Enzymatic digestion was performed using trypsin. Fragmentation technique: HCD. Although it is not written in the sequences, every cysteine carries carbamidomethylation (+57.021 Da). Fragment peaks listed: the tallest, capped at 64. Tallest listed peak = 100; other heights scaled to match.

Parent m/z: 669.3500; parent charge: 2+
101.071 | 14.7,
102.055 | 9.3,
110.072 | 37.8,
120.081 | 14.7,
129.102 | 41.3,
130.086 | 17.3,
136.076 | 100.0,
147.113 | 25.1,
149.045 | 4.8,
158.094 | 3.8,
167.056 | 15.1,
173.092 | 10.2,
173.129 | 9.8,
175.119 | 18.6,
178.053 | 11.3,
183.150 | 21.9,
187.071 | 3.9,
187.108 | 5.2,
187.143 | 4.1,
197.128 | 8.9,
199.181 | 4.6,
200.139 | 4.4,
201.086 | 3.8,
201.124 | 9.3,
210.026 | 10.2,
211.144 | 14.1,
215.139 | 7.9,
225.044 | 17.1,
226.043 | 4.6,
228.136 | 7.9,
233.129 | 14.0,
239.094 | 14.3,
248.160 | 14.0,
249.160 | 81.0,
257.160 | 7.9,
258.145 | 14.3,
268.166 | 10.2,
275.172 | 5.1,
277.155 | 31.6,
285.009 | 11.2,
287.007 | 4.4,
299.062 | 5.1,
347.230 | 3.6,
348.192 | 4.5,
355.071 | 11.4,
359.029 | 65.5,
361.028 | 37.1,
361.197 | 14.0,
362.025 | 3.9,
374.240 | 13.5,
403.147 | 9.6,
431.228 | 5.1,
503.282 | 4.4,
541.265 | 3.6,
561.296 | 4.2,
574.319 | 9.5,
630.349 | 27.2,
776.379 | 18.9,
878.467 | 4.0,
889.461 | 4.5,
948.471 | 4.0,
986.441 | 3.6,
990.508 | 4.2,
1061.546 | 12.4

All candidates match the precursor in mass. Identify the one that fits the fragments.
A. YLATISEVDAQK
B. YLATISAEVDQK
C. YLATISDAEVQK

Option: C; peptide: YLATISDAEVQK.

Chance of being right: 99%
Identified fragments:
immonium Q	101.071
immonium E	102.055
y1-H2O	129.102
y1-NH3	130.086
immonium Y	136.076
y1	147.113
a2	249.160
y2-H2O	257.160
y2-NH3	258.145
y2	275.172
b2	277.155
b3	348.192
y3	374.240
int SDAE	403.147
b4-H2O	431.228
y4	503.282
y5	574.319
y7	776.379
y8	889.461
y9	990.508
y10	1061.546